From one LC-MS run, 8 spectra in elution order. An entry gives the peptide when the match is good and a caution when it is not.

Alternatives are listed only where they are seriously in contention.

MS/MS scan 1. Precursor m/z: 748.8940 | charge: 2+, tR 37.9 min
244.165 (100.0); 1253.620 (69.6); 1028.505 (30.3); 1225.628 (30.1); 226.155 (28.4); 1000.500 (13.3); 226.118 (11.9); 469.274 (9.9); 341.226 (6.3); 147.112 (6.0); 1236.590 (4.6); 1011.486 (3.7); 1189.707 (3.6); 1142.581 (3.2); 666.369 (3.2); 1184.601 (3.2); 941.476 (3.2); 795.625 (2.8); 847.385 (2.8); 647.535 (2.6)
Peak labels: 147.11 y1, 244.17 y2, 469.27 y4, 341.23 b3, 666.37 b6, 941.48 b9, 1028.51 b10, 1253.62 b12, 226.16 y2-H2O, 1011.49 b10-NH3, 1236.59 b12-NH3, 1225.63 a12, 226.12 int PQ
Likeliest peptide: RALPNNTSSSPQPK
Confidence in the match: 90%
Also possible: none found
Share of listed intensity explained: 91%
Backbone bonds with an ion: 6 of 13
Species: Homo sapiens

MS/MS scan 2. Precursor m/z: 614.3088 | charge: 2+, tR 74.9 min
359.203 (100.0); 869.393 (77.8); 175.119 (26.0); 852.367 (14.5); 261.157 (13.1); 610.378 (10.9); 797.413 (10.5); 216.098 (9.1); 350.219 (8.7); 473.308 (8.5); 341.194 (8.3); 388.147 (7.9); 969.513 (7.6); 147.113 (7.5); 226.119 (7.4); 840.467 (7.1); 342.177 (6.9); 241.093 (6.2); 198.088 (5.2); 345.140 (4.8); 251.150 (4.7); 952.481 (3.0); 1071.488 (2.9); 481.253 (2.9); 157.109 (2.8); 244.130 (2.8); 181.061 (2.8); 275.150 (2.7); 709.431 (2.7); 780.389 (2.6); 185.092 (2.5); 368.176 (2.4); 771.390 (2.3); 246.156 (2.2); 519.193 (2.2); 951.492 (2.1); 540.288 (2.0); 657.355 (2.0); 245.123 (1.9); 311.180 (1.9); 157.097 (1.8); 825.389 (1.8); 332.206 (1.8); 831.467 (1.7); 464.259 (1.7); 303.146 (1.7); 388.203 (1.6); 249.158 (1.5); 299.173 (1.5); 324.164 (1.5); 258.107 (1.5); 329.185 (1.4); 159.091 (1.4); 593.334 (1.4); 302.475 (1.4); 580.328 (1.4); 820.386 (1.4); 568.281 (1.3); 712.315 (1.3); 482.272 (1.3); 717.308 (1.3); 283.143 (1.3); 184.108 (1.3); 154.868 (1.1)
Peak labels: 175.12 y1, 359.20 y3, 1071.49 y9, 869.39 b7, 157.11 y1-H2O, 245.12 y2-NH3, 341.19 y3-H2O, 342.18 y3-NH3, 852.37 b7-NH3, 157.10 int SP-CO, 185.09 int SP
Likeliest peptide: RDRPPC[Carbamidomethyl]SPSR
Confidence in the match: 40%
Also possible: none found

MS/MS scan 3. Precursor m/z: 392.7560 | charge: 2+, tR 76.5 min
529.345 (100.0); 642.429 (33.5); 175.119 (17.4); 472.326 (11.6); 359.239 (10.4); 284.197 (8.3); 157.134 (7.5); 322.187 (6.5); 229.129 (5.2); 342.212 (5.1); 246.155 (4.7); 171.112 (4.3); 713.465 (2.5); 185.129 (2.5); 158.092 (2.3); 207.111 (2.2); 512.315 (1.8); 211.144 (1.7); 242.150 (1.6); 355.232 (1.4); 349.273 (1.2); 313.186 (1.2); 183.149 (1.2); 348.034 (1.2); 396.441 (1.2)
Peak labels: 175.12 y1, 246.16 y2, 359.24 y3, 472.33 y4, 529.35 y5, 642.43 y6, 713.47 y7, 313.19 b4, 158.09 y1-NH3, 229.13 y2-NH3, 342.21 y3-NH3, 512.32 y5-NH3, 157.13 int AI-CO, 171.11 int IG, 185.13 int AI, 242.15 int AIG, 284.20 int IGL, 355.23 int AIGL
Likeliest peptide: AAIGLLAR
Confidence in the match: 99%
Also possible: none found
Share of listed intensity explained: 94%
Backbone bonds with an ion: 7 of 7
Species: Homo sapiens

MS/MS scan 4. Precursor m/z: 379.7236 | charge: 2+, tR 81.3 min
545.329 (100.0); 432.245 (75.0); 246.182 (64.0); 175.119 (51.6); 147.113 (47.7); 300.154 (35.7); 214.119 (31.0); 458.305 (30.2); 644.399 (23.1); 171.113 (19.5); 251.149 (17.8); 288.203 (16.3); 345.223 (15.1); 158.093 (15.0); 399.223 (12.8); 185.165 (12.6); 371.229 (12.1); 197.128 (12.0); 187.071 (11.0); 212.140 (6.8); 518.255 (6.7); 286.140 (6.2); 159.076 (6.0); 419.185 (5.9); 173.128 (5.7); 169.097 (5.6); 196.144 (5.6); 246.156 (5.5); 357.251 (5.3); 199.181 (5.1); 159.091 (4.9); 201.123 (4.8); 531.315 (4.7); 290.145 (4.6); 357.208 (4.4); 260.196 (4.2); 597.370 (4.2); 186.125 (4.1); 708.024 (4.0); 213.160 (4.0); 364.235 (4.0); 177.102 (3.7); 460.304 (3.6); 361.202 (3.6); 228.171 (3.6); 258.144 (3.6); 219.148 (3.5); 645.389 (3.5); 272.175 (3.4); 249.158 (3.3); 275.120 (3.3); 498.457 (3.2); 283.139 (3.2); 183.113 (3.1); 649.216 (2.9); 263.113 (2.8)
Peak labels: 147.11 y1, 260.20 y2, 357.25 y3, 458.31 y4, 545.33 y5, 644.40 y6, 214.12 b2, 283.14 b3-H2O, 186.13 a2, 286.14 int STP, 399.22 int STPI
Likeliest peptide: NVSTPIK
Confidence in the match: 99%
Also possible: none found
Share of listed intensity explained: 35%
Backbone bonds with an ion: 6 of 6
Species: Homo sapiens

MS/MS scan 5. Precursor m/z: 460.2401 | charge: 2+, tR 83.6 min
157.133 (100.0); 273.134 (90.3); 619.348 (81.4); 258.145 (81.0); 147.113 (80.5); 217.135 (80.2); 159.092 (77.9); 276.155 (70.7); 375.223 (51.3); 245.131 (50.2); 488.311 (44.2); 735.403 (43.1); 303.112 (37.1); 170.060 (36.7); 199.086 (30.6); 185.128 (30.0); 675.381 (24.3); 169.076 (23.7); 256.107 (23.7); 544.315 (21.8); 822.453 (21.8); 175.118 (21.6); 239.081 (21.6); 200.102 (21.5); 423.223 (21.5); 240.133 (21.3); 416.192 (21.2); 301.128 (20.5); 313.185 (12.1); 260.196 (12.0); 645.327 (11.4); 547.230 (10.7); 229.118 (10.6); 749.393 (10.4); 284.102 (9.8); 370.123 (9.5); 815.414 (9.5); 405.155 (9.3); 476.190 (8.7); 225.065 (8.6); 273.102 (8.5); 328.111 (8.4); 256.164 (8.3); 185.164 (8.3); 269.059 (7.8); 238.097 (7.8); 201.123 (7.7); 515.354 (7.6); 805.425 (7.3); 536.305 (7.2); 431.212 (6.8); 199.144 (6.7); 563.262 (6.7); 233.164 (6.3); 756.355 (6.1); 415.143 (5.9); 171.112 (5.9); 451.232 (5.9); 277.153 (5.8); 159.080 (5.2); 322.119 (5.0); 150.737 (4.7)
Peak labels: 147.11 y1, 276.16 y2, 375.22 y3, 488.31 y4, 619.35 y5, 805.43 y6, 301.13 b2, 258.15 y2-H2O, 284.10 b2-NH3, 415.14 b3-NH3, 273.13 a2, 451.23 p-H2O^2, 201.12 int VE-CO, 217.14 int ML-CO, 229.12 int VE, 245.13 int ML, 431.21 int WML, 159.09 Imm-W
Likeliest peptide: NWMLVEK
Confidence in the match: 99%
Also possible: none found
Share of listed intensity explained: 51%
Backbone bonds with an ion: 6 of 6
Species: Homo sapiens

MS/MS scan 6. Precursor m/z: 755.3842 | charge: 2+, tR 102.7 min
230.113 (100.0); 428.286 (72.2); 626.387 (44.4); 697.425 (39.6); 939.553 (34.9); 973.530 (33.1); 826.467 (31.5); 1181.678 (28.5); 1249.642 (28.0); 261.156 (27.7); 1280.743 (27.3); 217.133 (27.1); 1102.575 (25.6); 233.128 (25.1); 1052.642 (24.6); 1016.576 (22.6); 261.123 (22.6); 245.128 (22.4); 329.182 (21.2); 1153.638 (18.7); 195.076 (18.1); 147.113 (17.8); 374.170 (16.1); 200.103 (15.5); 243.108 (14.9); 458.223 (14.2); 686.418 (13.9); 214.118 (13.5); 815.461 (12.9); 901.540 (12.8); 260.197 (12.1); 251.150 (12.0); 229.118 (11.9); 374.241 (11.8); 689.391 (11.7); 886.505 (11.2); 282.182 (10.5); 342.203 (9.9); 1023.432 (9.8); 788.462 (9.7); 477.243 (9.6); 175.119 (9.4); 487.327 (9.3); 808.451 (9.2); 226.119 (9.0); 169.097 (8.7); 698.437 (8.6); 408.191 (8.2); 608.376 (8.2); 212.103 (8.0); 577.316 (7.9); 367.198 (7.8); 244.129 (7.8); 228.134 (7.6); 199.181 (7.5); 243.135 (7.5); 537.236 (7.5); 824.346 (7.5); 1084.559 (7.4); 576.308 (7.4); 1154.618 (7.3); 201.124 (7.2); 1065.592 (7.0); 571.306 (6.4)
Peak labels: 147.11 y1, 261.16 y2, 374.24 y3, 487.33 y4, 686.42 y6, 815.46 y7, 886.51 y8, 973.53 y9, 1102.58 y10, 1249.64 y11, 261.12 b2, 408.19 b3, 537.24 b4, 824.35 b7, 1023.43 b9, 244.13 y2-NH3, 1084.56 y10-H2O, 233.13 a2, 374.17 int PFE
Likeliest peptide: YPFESAEAQLLNK
Confidence in the match: 99%
Also possible: none found
Share of listed intensity explained: 27%
Backbone bonds with an ion: 10 of 12
Species: Homo sapiens

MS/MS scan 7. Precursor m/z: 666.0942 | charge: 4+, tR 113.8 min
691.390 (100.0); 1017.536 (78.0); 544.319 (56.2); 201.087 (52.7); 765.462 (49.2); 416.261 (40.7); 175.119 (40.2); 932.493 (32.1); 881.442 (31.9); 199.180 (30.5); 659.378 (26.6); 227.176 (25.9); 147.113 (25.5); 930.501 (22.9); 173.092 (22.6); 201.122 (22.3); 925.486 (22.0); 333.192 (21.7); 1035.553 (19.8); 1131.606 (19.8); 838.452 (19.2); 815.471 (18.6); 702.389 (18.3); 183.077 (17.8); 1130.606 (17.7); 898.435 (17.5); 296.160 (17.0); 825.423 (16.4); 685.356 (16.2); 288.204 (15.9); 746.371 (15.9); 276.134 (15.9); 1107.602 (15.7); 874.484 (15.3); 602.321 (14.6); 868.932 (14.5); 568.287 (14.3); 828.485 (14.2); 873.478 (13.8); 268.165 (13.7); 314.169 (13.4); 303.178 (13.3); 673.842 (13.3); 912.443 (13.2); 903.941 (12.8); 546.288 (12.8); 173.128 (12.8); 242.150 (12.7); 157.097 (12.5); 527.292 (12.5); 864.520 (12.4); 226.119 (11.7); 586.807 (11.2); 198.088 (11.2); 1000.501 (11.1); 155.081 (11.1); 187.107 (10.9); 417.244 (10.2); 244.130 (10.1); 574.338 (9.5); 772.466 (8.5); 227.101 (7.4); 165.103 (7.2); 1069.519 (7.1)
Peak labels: 175.12 y1, 303.18 y2, 416.26 y3, 544.32 y4, 691.39 y5, 838.45 y6, 925.49 y7, 568.29 b5, 825.42 b8, 1035.55 b10, 586.81 b11^2, 673.84 b13^2, 868.93 b16^2, 912.44 b17^2, 527.29 y4-NH3, 276.13 b5-NH3^2, 1017.54 b10-H2O, 746.37 b14-H2O^2, 903.94 b17-NH3^2
Likeliest peptide: GRPEQLGSPLHSSYLNSFFQLQR
Confidence in the match: 99%
Also possible: none found
Share of listed intensity explained: 40%
Backbone bonds with an ion: 12 of 22
Species: Homo sapiens

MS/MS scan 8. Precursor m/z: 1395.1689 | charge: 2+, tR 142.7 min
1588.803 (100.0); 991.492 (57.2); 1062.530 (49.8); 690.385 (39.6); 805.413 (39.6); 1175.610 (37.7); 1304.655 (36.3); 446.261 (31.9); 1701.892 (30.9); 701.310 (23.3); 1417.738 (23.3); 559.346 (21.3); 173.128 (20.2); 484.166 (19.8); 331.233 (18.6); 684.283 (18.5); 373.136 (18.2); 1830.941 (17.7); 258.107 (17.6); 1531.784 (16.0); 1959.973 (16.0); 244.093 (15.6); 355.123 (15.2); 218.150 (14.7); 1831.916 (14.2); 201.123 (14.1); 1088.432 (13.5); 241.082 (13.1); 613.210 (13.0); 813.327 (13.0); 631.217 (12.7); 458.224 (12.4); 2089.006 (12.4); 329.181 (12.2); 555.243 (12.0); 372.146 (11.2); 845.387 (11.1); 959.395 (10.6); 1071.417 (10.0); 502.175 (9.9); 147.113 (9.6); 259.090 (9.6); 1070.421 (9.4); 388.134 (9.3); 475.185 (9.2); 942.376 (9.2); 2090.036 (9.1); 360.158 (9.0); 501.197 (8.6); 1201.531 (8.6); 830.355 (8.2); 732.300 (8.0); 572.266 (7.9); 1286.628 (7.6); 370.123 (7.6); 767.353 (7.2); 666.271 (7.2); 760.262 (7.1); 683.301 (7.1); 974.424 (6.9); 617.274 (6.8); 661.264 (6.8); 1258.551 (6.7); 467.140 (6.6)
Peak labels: 147.11 y1, 218.15 y2, 331.23 y3, 446.26 y4, 559.35 y5, 690.39 y6, 805.41 y7, 991.49 y8, 1062.53 y9, 1175.61 y10, 1304.66 y11, 1417.74 y12, 1531.78 y13, 1588.80 y14, 1701.89 y15, 1830.94 y16, 1959.97 y17, 2089.01 y18, 201.12 b2, 329.18 b3, 458.22 b4, 572.27 b5, 701.31 b6, 830.36 b7, 959.40 b8, 1088.43 b9, 1201.53 b10, 1258.55 b11, 555.24 b5-NH3, 683.30 b6-H2O, 684.28 b6-NH3, 813.33 b7-NH3, 942.38 b8-NH3, 1070.42 b9-H2O, 1071.42 b9-NH3, 173.13 a2, 244.09 int EN, 258.11 int QE, 355.12 int ENE-H2O, 360.16 int DML, 370.12 int EEE-H2O, 373.14 int ENE, 388.13 int EEE, 475.19 int DMLD, 501.20 int QENE, 502.18 int ENEE
Likeliest peptide: SLQENEEEEIGNLELAWDMLDLAK
Confidence in the match: 99%
Also possible: none found
Share of listed intensity explained: 84%
Backbone bonds with an ion: 22 of 23
Species: Homo sapiens

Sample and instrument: The biological material was derived from Homo sapiens. Recorded for this sample: material: primary meningeal cells; extract: tryptic digest, total proteome. Enzymatic digestion was performed using trypsin. Spectra from Q Exactive HF.